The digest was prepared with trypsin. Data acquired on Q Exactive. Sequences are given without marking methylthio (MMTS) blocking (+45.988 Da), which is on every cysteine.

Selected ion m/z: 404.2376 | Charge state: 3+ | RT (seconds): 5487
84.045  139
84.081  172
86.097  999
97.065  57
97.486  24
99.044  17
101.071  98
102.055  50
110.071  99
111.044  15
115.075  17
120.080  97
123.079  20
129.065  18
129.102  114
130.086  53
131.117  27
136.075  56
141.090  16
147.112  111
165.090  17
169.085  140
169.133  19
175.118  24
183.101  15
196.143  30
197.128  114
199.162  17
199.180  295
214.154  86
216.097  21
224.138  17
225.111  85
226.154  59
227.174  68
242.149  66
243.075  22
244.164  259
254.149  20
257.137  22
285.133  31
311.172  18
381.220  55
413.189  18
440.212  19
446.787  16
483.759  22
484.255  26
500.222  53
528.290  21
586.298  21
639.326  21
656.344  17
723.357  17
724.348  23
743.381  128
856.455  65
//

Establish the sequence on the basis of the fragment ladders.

The neutral mass of the precursor (m/z 404.2376, 3+) is 1209.691 Da.

y series, read from the C-terminus, beginning at water plus a proton (19.018):
y1 147.112: +128.094 = K
y2 244.164: +97.052 = P
y3 381.220: +137.056 = H
y4 528.290: +147.070 = F
y5 656.344: +128.054 = Q
y6 743.381: +87.037 = S
y7 856.455: +113.074 = L/I
Last y -> MH+ (whole peptide): 354.24 = a gap of unknown composition

Partial sequence: (354.24 Da)LSQFHPK. Each L may be isoleucine.

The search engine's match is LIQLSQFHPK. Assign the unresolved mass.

LIQ accounts for the 354.24 gap (calc. 354.227).
Calculated mass 1209.687 Da; observed 1209.691 Da.

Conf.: 99%
Annotated peaks:
147.112: y1 +K
244.164: y2 +P
381.220: y3 +H
528.290: y4 +F
656.344: y5 +Q
743.381: y6 +S
856.455: y7 +L
227.174: b2 +LI
129.102: y1-18
130.086: y1-17
226.154: y2-18
639.326: y5-17
483.759: y8-18(2+)
484.255: y8-17(2+)
199.180: a2
214.154: int IQ-28
216.097: int SQ
242.149: int IQ
257.137: int FH-28
285.133: int FH
413.189: int QFH
500.222: int SQFH
84.045: imm Q-17
84.081: imm K-17
86.097: imm L/I
101.071: imm Q
110.071: imm H
120.080: imm F